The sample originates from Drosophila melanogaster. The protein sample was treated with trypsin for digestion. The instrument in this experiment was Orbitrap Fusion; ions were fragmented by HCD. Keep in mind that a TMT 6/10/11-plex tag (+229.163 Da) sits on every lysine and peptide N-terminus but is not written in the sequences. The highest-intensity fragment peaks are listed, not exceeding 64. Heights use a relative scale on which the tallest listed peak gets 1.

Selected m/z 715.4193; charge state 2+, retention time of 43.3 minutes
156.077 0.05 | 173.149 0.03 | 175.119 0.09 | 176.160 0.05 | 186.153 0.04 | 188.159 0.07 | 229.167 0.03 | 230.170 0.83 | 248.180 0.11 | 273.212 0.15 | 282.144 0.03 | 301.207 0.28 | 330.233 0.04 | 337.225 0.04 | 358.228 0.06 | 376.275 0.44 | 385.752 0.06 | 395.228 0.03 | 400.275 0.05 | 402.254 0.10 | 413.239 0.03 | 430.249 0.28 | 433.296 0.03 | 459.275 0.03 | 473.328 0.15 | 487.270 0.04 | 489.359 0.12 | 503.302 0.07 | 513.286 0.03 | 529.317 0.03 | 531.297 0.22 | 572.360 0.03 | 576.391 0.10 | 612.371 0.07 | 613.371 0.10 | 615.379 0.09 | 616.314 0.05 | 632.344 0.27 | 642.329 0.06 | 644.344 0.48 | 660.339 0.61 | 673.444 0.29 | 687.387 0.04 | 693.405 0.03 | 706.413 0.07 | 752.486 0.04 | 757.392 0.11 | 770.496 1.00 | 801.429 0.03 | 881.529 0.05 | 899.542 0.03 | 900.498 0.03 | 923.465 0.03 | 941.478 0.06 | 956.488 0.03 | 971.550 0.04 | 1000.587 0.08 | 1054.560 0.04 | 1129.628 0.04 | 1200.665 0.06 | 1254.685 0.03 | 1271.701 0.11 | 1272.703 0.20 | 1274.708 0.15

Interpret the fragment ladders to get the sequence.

Precursor (2+) at m/z 715.4193: neutral mass 1428.824 Da.

y series | from C-terminus | start H2O + H+ (19.018):
y1 376.275: +357.257 = K(+229.16)
y2 489.359: +113.084 = L/I
y3 576.391: +87.032 = S
y4 673.444: +97.053 = P
y5 770.496: +97.052 = P
y6 899.542: +129.046 = E
y7 1000.587: +101.045 = T
y8 1129.628: +129.041 = E
From the final y ion to the full peptide (MH+): 300.20 = A with the terminal +229.16

For the b series, read from the N-terminus and start from a proton (1.007):
b1 301.207: +300.200 = A with the terminal +229.16
b2 430.249: +129.042 = E
b3 531.297: +101.048 = T
b4 660.339: +129.042 = E
b5 757.392: +97.053 = P
b7 941.478: +184.086 = a gap, perhaps P + S
b8 1054.560: +113.082 = L/I
Delta mass, final b ion to full peptide (MH+ minus water): 357.26 = K(+229.16)

The matched peptide is AETEPPSLK, calculated mass 1428.823 Da. The mass differences alone cannot distinguish L from I.

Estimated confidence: 0.99
Peak annotations: 770.50: y5; 230.17: intact tag; 660.34: b4; 376.28: y1; 673.44: y4; 430.25: b2; 301.21: b1; 632.34: a4; 531.30: b3; 273.21: a1; 489.36: y2; 757.39: b5; 402.25: a2; 576.39: y3; 1000.59: y7; 503.30: a3; 706.41: precursor-H2O 2+; 642.33: b4-H2O; 385.75: y5 2+; 941.48: b7; 881.53: y6-H2O; 1129.63: y8; 1054.56: b8; 337.23: y4 2+; 752.49: y5-H2O; 395.23: PPSL internal; 899.54: y6; 282.14: PPS internal; 923.47: b7-H2O; 513.29: b3-H2O